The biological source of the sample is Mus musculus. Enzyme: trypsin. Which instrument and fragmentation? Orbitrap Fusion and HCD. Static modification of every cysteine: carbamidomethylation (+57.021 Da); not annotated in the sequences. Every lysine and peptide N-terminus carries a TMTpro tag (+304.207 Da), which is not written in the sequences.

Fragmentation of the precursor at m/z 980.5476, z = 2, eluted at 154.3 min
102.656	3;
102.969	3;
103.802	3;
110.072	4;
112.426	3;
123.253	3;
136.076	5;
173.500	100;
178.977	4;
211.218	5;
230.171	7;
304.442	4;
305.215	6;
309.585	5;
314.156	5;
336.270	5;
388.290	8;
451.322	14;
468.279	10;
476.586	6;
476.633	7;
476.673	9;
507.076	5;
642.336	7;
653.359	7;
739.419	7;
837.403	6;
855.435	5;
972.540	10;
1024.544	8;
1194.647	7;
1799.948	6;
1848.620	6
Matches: {"YGQLGLGIDCQK": 0.99}
Chemical formula: C74[13C]14H144N18[15N]4O25S
Error: +3.1 ppm
Intensity explained: 19%
Cleavages seen: 5 of 11
Source protein: Probable E3 ubiquitin-protein ligase HERC4 (Herc4, Q6PAV2)
Taxon: Mus musculus
Fragment annotation: y1 = 451.322 | y6 = 1024.544 | y8 = 1194.647 | b1 = 468.279 | b3 = 653.359 | imm Y = 136.076 | tag ion = 305.215